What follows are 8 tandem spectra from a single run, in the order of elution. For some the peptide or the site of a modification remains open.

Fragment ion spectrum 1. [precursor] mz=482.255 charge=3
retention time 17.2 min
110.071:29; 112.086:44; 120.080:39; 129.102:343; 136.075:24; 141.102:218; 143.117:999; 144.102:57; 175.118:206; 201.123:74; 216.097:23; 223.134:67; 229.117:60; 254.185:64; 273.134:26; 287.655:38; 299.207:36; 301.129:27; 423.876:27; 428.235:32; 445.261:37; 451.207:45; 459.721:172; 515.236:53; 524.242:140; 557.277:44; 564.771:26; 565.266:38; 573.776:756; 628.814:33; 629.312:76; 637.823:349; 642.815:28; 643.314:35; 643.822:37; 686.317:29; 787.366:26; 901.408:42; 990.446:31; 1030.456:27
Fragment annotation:
y1+ +R	175.118
y3+ +NR	445.261
y3++	223.134
y4++ +E	287.655
y7++ +NTE	459.721
y8++ +E	524.242
y9++ +V	573.776
y10++ +K	637.823
b2+ +(+57.02)-IK	299.207
y3-NH3+	428.235
y4-NH3+	557.277
y5-NH3+	686.317
y6-NH3+	787.366
y7-NH3+	901.408
y7-NH3++	451.207
y8-NH3+	1030.456
y8-H2O++	515.236
y9-H2O++	564.771
y9-NH3++	565.266
y10-H2O++	628.814
y10-NH3++	629.312
b2-H2O++	141.102
a1+	143.117
int. VE-CO	201.123
int. NT	216.097
int. VE	229.117
imm. R-NH3	112.086
Peptide call: (+57.02)-IKVENTEENRR
Probability correct: 90%
Elemental formula: C58H101N21O22; Calculated monoisotopic mass: 1443.7430 Da; Explained intensity: 83%

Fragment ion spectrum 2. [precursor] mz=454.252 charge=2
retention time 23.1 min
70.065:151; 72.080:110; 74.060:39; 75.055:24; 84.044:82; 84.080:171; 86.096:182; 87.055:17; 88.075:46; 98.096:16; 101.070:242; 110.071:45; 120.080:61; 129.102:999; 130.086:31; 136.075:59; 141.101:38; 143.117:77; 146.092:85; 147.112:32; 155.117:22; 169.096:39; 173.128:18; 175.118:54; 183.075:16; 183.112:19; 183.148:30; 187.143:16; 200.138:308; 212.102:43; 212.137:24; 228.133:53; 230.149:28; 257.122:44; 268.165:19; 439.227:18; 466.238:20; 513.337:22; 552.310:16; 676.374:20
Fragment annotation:
y1+ +R	175.118
y3+ +YT	439.227
y4+ +I	552.310
b2+ +(+57.02)-AQ	257.122
a1+	101.070
imm. V	72.080
imm. T	74.060
imm. Q-NH3	84.044
imm. L/I	86.096
imm. Y	136.075
Peptide call: (+57.02)-AQVIYTR
Probability correct: 50%

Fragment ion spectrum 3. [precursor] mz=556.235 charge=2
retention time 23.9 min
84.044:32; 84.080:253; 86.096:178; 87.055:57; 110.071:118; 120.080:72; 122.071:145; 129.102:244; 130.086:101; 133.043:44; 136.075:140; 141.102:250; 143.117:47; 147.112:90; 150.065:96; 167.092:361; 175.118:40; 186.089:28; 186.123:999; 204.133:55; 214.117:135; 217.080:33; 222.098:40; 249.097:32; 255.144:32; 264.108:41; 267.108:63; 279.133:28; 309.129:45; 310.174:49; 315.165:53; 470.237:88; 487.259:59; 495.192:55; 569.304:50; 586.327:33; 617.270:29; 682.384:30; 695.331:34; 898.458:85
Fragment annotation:
y1+ +K	147.112
y2+ +Y	310.174
y4+ +FC(+57.02)	617.270
b2+ +(+57.02)-HN	309.129
b4+ +AD	495.192
y1-H2O+	129.102
y1-NH3+	130.086
a1+	167.092
imm. K-NH3	84.080
imm. N	87.055
imm. H	110.071
imm. F	120.080
imm. C(cam)	133.043
imm. Y	136.075
Peptide call: (+57.02)-HNADFC(+57.02)YK
Probability correct: 55%

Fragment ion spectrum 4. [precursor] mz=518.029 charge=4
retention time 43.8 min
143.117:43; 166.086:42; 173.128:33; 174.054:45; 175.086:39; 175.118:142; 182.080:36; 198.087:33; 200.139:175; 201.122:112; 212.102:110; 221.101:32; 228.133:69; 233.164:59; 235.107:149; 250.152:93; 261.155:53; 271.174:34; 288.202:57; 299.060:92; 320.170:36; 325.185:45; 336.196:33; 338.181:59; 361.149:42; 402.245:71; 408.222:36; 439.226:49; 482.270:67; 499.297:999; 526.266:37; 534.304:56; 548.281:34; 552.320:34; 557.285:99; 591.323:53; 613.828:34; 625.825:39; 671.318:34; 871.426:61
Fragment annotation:
y1+ +R	175.118
y2+ +L	288.202
y3+ +N	402.245
y4+ +P	499.297
y4++	250.152
b2+ +SL	201.122
b3+ +H	338.181
b4+ +T	439.226
b8+	871.426
b9++ +K(+114.03)	557.285
b10++ +L	613.828
y2-NH3+	271.174
y4-NH3+	482.270
y9-NH3++	591.323
b3-H2O+	320.170
b5-H2O+	534.304
a2+	173.128
int. NL-CO	200.139
int. PN	212.102
int. NL	228.133
int. IPN	325.185
Peptide call: SLHTLFGDK(+114.03)LC(+57.02)AIPNLR
Probability correct: 90%
Elemental formula: C92H149N25O27S; Calculated monoisotopic mass: 2068.0775 Da; Explained intensity: 73%

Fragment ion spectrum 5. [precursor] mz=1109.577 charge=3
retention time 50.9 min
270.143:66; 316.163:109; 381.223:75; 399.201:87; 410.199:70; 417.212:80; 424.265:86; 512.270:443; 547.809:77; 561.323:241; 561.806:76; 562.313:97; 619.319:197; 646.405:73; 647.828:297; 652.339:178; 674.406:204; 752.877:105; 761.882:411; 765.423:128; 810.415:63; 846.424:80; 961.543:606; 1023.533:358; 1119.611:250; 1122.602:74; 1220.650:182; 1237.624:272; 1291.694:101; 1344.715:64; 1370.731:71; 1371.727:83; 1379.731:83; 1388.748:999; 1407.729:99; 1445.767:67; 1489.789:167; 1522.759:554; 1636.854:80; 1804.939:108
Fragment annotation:
y6+	652.339
y7+ +L	765.423
y9+ +PV	961.543
y11+ +GT	1119.611
y12+ +T	1220.650
y13+ +A	1291.694
y14+ +P	1388.748
y15+ +T	1489.789
y16+ +F	1636.854
y18+ +PA	1804.939
b3+ +(+57.02)-RPI	424.265
b4+ +H	561.323
b5+ +L	674.406
b6++ +S	381.223
b8+ +FD	1023.533
b8++	512.270
b9+ +V	1122.602
b9++	561.806
b10+ +D	1237.624
b10++	619.319
b11++ +G	647.828
b12+ +L	1407.729
b13+ +D	1522.759
b13++	761.882
b14++ +P	810.415
y14-H2O+	1370.731
y14-NH3+	1371.727
b13-H2O++	752.877
a12+	1379.731
int. TPA	270.143
int. PAF	316.163
int. PAFT	417.212
Peptide call: (+57.02)-RPIHLSFDVDGLDPAFTPATGTPVLGGLSYR
Probability correct: 70%

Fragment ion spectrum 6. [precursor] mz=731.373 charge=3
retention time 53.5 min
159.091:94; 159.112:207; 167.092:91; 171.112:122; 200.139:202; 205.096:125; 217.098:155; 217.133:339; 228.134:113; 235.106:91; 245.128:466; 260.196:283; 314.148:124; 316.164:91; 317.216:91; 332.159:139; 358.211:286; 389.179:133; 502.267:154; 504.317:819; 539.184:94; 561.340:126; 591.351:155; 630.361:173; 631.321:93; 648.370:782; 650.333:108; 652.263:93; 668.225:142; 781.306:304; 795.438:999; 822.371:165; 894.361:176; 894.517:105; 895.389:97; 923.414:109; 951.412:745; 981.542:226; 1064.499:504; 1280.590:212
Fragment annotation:
y2+ +LK	260.196
y4+ +PF	504.317
y5+ +S	591.351
y6+ +G	648.370
y7+ +F	795.438
y9+ +SV	981.542
b2+ +(+57.02)-AV	228.134
b8+	822.371
b9+ +E	951.412
b10+ +I	1064.499
y6-H2O+	630.361
b12-H2O+	1280.590
a2+	200.139
a9+	923.414
int. IG	171.112
int. FG	205.096
int. FS-H2O	217.098
int. PF-CO	217.133
int. FS	235.106
int. PF	245.128
int. SPF-H2O	314.148
int. SPF	332.159
int. PFL	358.211
int. FGSP	389.179
Peptide call: (+57.02)-AVIGDHGDEIFSVFGSPFLK
Probability correct: 50%
Competing matches: AVIGDH(+57.02)GDEIFSVFGSPFLK (prob. 20%)
Too few site-determining ions to place the modification firmly.

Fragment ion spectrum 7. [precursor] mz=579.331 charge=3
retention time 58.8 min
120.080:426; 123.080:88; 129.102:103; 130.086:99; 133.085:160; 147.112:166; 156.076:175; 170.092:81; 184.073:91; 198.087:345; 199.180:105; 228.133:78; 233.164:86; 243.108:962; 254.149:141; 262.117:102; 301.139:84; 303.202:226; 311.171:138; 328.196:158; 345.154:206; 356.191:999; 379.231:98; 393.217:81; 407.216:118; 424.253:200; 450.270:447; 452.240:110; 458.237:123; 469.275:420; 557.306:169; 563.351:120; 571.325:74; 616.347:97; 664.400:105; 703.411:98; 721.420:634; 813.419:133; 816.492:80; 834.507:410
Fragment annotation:
y1+ +K	147.112
y3+ +GV	303.202
y4+ +F	450.270
y5+ +I	563.351
y6+ +T	664.400
y7+ +G	721.420
y8+ +L	834.507
b2+ +(+57.02)-AN	243.108
b3+ +I	356.191
b4+ +I	469.275
b5+ +F	616.347
y1-H2O+	129.102
y1-NH3+	130.086
y7-H2O+	703.411
y8-H2O+	816.492
b7-H2O+	813.419
a3+	328.196
int. NI	228.133
int. FN	262.117
imm. F	120.080
Peptide call: (+57.02)-ANIIFNTALGTIFGVK
Probability correct: 75%

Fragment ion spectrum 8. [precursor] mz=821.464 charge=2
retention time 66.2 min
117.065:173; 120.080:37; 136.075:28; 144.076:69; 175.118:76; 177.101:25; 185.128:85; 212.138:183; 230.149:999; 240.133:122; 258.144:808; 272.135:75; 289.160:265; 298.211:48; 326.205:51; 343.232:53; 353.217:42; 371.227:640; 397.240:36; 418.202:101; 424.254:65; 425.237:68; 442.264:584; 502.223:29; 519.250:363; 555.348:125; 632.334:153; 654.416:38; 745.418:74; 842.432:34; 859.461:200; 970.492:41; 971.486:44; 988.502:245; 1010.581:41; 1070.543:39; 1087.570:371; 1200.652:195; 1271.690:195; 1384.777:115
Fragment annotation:
y1+ +R	175.118
y2+ +N	289.160
y3+ +E	418.202
y4+ +T	519.250
y5+ +L	632.334
y6+ +L	745.418
y7+ +N	859.461
y8+ +E	988.502
y9+ +V	1087.570
y10+ +I	1200.652
y11+ +A	1271.690
y12+ +L	1384.777
b2+ +(+57.02)-SL	258.144
b3+ +L	371.227
b4+ +A	442.264
b5+ +I	555.348
b6+ +V	654.416
b9+ +ENL	1010.581
y2-NH3+	272.135
y4-NH3+	502.223
y7-NH3+	842.432
y8-H2O+	970.492
y9-NH3+	1070.543
b2-H2O+	240.133
b3-H2O+	353.217
b4-H2O+	424.254
a1+	117.065
a2+	230.149
a3+	343.232
int. LA	185.128
int. LLA	298.211
Peptide call: (+57.02)-SLLAIVENLLTENR
Probability correct: 65%

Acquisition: Sample conditions: genotype: wild type. Protease for the digest: trypsin. The spectra were recorded with HCD fragmentation.